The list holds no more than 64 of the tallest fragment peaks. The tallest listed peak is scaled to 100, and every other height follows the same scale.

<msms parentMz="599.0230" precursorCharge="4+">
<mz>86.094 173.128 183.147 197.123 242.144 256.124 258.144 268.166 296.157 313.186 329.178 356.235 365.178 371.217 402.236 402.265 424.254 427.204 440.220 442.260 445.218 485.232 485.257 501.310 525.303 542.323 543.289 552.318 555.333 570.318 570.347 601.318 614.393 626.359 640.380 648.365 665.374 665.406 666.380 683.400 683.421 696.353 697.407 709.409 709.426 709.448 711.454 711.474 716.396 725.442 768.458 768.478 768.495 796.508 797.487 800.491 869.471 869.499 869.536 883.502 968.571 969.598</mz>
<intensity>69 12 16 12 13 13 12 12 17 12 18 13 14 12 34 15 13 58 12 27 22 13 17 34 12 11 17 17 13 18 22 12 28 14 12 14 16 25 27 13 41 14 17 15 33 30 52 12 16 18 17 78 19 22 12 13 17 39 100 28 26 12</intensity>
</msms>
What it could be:
* KEALQSEEDEEVKEEDTEQK 60%
* other 40%
Measured neutral mass: 2392.063 Da
What each peak is: b2 (258.144), b3 (329.178), b4 (442.260), b5 (570.318), b4-H2O (424.254), b5-H2O (552.318), immonium L/I (86.094)

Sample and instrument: Sample: Homo sapiens. The sample: strain: 414C2 induced pluripotent stem cell line; material: cells. Proteins were digested with trypsin. Instrument: TripleTOF 5600.